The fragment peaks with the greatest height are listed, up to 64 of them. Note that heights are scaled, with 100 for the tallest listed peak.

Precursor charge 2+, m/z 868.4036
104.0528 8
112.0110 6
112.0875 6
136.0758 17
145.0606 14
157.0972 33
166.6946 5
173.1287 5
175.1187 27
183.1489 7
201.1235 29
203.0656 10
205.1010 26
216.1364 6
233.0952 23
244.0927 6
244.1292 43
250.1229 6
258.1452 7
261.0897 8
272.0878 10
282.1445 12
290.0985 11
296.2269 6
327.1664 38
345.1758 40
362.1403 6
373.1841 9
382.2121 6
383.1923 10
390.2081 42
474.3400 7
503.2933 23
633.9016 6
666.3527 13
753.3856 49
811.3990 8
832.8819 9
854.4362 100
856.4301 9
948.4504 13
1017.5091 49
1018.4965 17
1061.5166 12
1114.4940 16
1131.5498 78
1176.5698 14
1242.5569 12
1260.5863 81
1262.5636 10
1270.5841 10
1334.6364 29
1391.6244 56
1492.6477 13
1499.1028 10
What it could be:
#1 SGVTMENYTSYLGGTR | secure, 99%
Formula: C73H114N20O27S | Theoretical neutral mass: 1734.7883 Da | Precursor error: +2.5 ppm | Matched intensity: 75% | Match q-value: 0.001 | Protein: Galactose/glucose-binding lipoprotein (mglB, S5ZXP6) | Neutral mass: 1734.793 Da
Marked peaks:
104.0528	immonium M
112.0875	immonium R-NH3
136.0758	immonium Y
145.0606	b2
157.0972	internal-GV
173.1287	internal-VT-CO
175.1187	y1
201.1235	internal-VT
205.1010	internal-TM-CO
216.1364	a3
233.0952	internal-TM
244.0927	internal-EN
244.1292	b3
258.1452	internal-GVT
261.0897	internal-ME
327.1664	b4-H2O
345.1758	b4
362.1403	internal-TME
373.1841	y4-NH3
390.2081	y4
503.2933	y5
666.3527	y6
753.3856	y7
854.4362	y8
1017.5091	y9
1131.5498	y10
1260.5863	y11
1391.6244	y12

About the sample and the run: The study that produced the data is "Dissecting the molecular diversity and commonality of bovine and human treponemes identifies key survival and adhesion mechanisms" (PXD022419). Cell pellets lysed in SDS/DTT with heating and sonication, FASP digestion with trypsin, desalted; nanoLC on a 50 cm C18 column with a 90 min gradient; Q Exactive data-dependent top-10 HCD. Experimental condition: organism: Treponema pedis; material: cell pellet. Digestion: trypsin. These spectra were measured on Q Exactive.